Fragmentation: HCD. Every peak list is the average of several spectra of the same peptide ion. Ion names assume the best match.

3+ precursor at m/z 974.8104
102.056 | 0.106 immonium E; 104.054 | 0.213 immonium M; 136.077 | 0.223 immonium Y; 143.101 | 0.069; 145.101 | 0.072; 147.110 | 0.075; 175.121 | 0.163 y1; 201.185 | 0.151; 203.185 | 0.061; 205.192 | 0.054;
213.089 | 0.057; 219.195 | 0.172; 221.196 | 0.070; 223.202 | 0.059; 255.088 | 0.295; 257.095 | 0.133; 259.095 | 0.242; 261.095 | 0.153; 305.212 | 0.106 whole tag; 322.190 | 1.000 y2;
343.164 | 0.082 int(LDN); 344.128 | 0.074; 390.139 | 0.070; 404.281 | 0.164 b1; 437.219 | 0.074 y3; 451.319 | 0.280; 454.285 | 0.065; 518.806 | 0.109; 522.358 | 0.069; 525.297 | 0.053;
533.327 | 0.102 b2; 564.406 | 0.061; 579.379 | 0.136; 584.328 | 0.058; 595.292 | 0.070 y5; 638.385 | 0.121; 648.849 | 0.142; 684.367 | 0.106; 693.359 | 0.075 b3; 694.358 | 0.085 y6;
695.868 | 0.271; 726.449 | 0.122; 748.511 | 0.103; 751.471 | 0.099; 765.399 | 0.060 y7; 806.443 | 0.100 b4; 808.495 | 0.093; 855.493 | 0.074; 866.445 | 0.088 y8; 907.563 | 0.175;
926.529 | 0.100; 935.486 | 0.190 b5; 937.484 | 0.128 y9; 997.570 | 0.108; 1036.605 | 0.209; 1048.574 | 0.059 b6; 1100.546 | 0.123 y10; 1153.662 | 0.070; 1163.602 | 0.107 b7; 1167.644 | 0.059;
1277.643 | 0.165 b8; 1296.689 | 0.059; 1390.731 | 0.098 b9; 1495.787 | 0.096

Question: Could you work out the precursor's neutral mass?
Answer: The calculation (m/z − 1.00728) × 3 returns 2921.409 Da.

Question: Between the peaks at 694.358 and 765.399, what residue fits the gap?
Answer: The step is 71.041; alanine (A) has residue mass 71.037 and matches it.

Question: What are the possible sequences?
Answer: (itraq8)-VEC(cam)LELDNLMETAYATAVSAN(deam)FR (very strong)

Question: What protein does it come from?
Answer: Succinate dehydrogenase flavoprotein subunit (sdhA, P0AC41), residues 511 to 533.

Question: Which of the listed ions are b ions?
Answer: b1, b2, b3, b4, b5, b6, b7, b8 and b9.

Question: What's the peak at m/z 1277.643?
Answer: That peak, m/z 1277.643, is b8: the first 8 residues (VECLELDN), charge 1+.

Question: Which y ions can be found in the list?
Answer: y1, y2, y3, y5, y6, y7, y8, y9 and y10.